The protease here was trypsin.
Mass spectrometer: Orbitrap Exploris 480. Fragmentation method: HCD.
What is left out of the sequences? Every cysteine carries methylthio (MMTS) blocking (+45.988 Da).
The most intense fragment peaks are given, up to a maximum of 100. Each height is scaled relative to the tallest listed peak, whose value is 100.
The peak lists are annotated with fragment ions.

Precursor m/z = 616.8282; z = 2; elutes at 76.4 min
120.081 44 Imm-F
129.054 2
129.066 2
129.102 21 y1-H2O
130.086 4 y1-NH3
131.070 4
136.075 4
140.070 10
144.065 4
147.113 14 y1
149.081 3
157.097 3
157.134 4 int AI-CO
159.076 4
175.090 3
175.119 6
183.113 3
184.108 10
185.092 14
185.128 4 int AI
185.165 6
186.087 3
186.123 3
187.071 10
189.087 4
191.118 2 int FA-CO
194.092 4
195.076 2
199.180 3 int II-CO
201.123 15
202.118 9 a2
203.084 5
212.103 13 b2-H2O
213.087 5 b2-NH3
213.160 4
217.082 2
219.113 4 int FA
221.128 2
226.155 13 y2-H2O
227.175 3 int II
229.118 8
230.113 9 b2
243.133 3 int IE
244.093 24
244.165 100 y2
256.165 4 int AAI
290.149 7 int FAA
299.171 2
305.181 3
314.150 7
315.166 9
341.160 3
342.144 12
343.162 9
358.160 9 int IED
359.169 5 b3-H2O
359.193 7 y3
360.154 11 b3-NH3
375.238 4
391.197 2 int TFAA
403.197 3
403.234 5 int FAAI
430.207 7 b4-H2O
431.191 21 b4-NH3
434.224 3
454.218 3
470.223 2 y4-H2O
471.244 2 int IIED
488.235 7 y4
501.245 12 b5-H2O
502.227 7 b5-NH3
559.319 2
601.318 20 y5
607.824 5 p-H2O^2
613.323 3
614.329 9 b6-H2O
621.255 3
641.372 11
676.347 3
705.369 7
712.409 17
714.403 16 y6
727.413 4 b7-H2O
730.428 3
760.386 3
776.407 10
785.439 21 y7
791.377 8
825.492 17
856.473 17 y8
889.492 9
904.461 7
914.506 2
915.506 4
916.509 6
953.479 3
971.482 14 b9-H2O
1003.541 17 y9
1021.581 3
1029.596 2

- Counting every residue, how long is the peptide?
  Residue count: 11.

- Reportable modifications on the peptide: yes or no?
  No, none.

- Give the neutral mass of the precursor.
  1231.642 Da, obtained as 2 × (m/z − 1.00728).

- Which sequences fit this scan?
  - QTFAAIIEDPK | 99%

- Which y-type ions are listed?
  y1, y2, y3, y4, y5, y6, y7, y8 and y9.

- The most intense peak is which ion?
  Peak at m/z 244.165, assigned y2: the last 2 residues (PK), charge 1+.

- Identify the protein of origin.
  Dihydrolipoamide acetyltransferase component of pyruvate dehydrogenase complex (AXG93_2190s1000, A0A176WGC8), residues 500 to 510; number of other genes with the same peptide: 1.